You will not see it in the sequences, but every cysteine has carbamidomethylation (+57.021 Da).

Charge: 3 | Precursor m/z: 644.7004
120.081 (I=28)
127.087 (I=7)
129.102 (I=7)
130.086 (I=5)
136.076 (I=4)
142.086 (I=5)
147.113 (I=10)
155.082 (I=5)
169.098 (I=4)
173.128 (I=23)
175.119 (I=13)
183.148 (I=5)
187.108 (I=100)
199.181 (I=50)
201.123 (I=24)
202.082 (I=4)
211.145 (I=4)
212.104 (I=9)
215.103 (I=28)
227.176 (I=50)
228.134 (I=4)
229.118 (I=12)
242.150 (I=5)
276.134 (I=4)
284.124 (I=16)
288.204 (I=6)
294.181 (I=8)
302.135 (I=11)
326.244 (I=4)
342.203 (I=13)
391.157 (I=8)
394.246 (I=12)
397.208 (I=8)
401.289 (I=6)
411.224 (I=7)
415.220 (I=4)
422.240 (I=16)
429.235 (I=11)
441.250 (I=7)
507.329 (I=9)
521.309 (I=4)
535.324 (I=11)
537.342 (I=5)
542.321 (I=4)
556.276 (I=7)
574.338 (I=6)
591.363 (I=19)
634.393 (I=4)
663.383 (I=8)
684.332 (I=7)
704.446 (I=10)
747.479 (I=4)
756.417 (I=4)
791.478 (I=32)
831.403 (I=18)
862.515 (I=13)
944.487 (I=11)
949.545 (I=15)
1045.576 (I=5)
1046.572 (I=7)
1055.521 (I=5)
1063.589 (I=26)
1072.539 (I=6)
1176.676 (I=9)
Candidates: {"LIVPGGPLLQIFQDFFK": "90%"}
Modified residues: none
Molecular formula: C96H146N20O22
Error: -6.6 ppm
Explained intensity: 34%
Cleavages seen: 13 of 16
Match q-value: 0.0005
Source protein: Phospholipase A2 (PLA2G4F, A0A8V0ZL36)
Organism: Gallus gallus
Measured neutral mass: 1931.079 Da
Labelled peaks: y1 at 147.113; y2 at 294.181; y3 at 441.250; y4 at 556.276; y5 at 684.332; y6 at 831.403; y7 at 944.487; y8 at 1072.539; b2 at 227.176; b3 at 326.244; b6 at 537.342; b7 at 634.393; b8 at 747.479; y1-H2O at 129.102; y1-NH3 at 130.086; y8-NH3 at 1055.521; a2 at 199.181; internal PGG at 212.104; internal PGGPL at 422.240; internal PGGPLL at 535.324; imm F at 120.081
Looks chimeric with: DVSLLDLLNSASIWLLR (3+, m/z 643.37): y1 at 175.119; b2 at 215.103; y2 at 288.204; b3 at 302.135; y3 at 401.289; b4 at 415.220; b7 at 756.417

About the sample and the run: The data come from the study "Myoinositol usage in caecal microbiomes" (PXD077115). The sample is from Gallus gallus. Digestion protease: trypsin. Acquired on Q Exactive HF with HCD.